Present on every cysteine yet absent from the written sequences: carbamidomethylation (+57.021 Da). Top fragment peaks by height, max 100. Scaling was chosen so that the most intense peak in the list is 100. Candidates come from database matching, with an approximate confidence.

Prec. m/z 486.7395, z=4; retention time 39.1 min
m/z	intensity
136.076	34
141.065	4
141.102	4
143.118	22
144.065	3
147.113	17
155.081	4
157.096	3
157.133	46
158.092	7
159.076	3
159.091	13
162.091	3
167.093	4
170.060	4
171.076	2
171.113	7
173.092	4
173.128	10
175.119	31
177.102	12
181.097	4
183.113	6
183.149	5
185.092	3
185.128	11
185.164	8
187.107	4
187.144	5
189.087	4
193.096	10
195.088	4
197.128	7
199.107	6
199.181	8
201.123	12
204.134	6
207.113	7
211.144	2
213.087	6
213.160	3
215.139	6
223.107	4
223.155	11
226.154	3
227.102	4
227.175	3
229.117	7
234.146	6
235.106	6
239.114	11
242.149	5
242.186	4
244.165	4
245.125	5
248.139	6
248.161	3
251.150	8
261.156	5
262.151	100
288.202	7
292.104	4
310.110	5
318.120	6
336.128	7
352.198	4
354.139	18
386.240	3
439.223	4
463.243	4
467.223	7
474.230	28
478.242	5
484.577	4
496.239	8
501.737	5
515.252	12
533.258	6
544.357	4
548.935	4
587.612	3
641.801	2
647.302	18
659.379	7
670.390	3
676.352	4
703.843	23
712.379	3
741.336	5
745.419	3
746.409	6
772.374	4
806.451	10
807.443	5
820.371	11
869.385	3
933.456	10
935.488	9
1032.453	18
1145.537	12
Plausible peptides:
- ALDTHIYQAWRDPDSR	99%
PTMs: none; Chemical formula: C85H126N26O27; Matched intensity: 44%; Protein match: Glycoside hydrolase family 5 domain-containing protein (PHATRDRAFT_1372, B7GA46); Position in protein: 234-249; Precursor neutral mass: 1942.929 Da; Residues the ladder does not order: A1-L2, Y7-Q8, A9-D12, P13-D14
Peaks accounted for: 136.076 (imm. Y); 157.133 (a2); 158.092 (y1-NH3); 159.091 (imm. W); 175.119 (y1); 185.128 (b2); 245.125 (y2-NH3); 262.151 (y2); 336.128 (int(DTH-H2O)); 352.198 (int(THI)); 354.139 (int(DTH)); 467.223 (int(LDTH)); 474.230 (y4); 501.737 (y8^2); 515.252 (y12^3); 548.935 (y13^3); 647.302 (y10^2); 703.843 (y11^2); 772.374 (y12^2)

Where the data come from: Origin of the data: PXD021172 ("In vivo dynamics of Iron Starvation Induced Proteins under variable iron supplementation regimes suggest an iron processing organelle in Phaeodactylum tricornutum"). This one is from Phaeodactylum tricornutum. Conditions of this sample: material: cells. Proteins were subjected to digestion with trypsin. Note that the instrument was Q Exactive Plus.